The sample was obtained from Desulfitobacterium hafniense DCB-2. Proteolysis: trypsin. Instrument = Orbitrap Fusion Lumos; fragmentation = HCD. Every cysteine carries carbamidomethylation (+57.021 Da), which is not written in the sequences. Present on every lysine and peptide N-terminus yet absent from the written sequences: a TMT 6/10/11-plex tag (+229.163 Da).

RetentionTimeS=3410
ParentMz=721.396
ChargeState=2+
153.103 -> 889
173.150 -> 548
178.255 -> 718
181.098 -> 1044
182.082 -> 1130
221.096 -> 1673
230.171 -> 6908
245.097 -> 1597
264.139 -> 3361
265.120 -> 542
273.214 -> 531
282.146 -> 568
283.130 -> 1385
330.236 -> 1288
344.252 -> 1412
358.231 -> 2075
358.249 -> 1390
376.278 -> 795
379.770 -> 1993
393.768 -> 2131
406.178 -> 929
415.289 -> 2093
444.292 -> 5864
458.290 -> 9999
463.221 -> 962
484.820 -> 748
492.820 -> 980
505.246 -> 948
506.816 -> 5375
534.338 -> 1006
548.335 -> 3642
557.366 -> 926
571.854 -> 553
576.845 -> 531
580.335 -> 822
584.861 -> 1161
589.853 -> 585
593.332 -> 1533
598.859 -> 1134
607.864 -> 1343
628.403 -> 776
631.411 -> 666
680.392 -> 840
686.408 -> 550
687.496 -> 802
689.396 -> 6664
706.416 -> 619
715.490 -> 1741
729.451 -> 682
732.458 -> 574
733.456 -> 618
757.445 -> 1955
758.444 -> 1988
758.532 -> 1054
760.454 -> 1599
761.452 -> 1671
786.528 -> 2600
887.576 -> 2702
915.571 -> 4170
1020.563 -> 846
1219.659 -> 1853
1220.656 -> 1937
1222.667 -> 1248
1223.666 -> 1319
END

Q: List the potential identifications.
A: QKAEPM[+15.9949]TY
Certainty: very strong, 98%

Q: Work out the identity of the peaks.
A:
  458.290 b4²⁺
  230.171 intact tag
  689.396 parent-CH4SO²⁺
  506.816 b5²⁺
  915.571 b4
  887.576 a4
  786.528 b3
  358.231 b1
  715.490 b2
  283.130 y2
  330.236 a1
  182.082 y1
  758.532 a3
  463.221 y4-CH4SO
  1020.563 y7-CH4SO
  580.335 b6²⁺
  687.496 a2
  265.120 y2-H2O

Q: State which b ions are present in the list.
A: b1, b2, b3, b4, b5 and b6.

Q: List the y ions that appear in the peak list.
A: y1 and y2.

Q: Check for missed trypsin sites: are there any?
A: Yes, 1; the enzyme did not cut after K2.

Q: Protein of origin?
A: Flavin reductase domain protein FMN-binding (Dhaf_2394, B8FTI9), residues 202 to 209.